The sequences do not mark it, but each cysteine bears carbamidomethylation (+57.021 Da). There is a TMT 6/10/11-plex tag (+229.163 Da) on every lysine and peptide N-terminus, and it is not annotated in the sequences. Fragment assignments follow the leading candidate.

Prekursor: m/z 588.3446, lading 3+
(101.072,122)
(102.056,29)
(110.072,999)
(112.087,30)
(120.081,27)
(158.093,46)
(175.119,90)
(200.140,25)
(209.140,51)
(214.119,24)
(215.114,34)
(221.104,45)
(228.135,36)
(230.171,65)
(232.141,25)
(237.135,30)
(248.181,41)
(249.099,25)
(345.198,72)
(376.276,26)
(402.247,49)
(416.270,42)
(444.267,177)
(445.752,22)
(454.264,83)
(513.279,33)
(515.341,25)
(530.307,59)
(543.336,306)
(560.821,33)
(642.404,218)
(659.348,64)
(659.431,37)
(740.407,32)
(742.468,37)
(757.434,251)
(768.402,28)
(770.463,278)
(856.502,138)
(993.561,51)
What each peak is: 101.07: imm. Q, 110.07: imm. H, 112.09: imm. R-NH3, 158.09: y1-NH3, 175.12: y1, 200.14: int VQ-CO, 209.14: int HV-CO, 214.12: int VN, 215.11: y2-NH3, 228.14: int VQ, 230.17: whole tag, 232.14: y2, 237.14: int HV, 345.20: b1, 402.25: y4, 416.27: a2, 444.27: b2, 445.75: b6-NH3^2, 454.26: b6^2, 513.28: y5-NH3, 515.34: a3, 530.31: y5, 543.34: b3, 560.82: b8^2, 642.40: b4, 740.41: y7-NH3, 742.47: a5, 757.43: y7, 770.46: b5, 856.50: y8, 993.56: y9
Interpretation: DVVVQHVNIQGLGR 99%
Error: +3.8 ppm | Share of listed intensity explained: 92% | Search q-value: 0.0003 | Source protein: Sorting and assembly machinery component 50 homolog, like (SAMM50, I3K1V5) | Order not shown by the fragments: G11-L12

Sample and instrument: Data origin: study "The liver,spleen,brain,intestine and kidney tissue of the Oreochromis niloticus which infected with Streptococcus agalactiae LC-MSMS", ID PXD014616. The sample originates from Oreochromis niloticus niloticus. Sample details: fraction: 5. For digestion, trypsin was used. MS2 spectra: HCD, acquired on Q Exactive.